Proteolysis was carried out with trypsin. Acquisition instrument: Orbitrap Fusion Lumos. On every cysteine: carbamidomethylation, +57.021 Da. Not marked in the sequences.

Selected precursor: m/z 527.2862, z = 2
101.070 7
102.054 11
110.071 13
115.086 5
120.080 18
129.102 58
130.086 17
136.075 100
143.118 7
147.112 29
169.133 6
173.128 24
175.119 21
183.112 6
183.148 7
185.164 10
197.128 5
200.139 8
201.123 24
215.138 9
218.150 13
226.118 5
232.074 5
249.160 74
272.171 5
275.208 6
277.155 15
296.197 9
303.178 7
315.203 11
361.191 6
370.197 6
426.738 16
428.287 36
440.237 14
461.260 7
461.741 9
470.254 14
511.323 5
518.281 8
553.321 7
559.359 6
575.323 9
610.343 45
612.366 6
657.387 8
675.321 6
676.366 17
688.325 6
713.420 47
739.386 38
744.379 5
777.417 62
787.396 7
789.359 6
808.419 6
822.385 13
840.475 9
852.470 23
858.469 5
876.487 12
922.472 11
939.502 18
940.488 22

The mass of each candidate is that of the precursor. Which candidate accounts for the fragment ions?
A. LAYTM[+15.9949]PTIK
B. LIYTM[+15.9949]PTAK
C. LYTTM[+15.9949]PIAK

Result: C, LYTTM[+15.9949]PIAK.

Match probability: 0.99
What each peak is: 129.102 y1-H2O; 130.086 y1-NH3; 136.075 immonium Y; 147.112 y1; 200.139 y2-H2O; 201.123 y2-NH3; 218.150 y2; 249.160 a2; 277.155 b2; 428.287 y4; 461.741 y8-H2O²⁺; 511.323 y5-CH4SO; 518.281 precursor-H2O²⁺; 575.323 y5; 676.366 y6; 713.420 y7-CH4SO; 777.417 y7; 876.487 y8-CH4SO; 922.472 y8-H2O; 940.488 y8